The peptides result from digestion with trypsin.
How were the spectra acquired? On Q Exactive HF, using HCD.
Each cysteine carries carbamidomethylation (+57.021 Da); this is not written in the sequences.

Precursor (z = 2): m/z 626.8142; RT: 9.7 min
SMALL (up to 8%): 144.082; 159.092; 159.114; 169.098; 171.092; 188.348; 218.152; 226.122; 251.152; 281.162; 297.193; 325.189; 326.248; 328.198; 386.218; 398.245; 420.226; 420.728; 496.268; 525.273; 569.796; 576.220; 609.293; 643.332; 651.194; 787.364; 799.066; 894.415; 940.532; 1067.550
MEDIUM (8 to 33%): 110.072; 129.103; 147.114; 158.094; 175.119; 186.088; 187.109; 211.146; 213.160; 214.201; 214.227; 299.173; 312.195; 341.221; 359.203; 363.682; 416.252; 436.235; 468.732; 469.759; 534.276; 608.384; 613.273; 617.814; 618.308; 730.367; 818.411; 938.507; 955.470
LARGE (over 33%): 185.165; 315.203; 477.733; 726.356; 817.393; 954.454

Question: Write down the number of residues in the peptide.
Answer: 11 residues.

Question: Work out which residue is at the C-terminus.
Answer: Arginine, i.e. R.

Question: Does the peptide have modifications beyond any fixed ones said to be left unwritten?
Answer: No reportable modification.

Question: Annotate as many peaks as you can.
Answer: y7 at 817.39 | y8 at 954.45 | y8 2+ at 477.73 | Imm-H at 110.07 | y6 at 730.37 | b2 at 186.09 | y3 at 359.20 | y1 at 175.12 | parent-NH3 2+ at 618.31 | b3 at 299.17 | y9 2+ at 534.28 | parent-H2O 2+ at 617.81 | a2 at 158.09 | y8-H2O 2+ at 468.73 | b4 at 436.24 | y4 at 496.27 | y9-H2O 2+ at 525.27 | b8 at 894.42 | y10 2+ at 569.80 | y9 at 1067.55 | b3-H2O at 281.16 | y5 at 643.33

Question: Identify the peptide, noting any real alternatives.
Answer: NALHSSFHPSR - 0.99

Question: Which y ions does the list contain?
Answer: y1, y3, y4, y5, y6, y7, y8, y9 and y10.

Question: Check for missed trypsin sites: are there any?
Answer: There are none.

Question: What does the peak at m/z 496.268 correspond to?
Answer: m/z 496.268 is labelled y4, which refers to the last 4 residues (HPSR), charge 1+.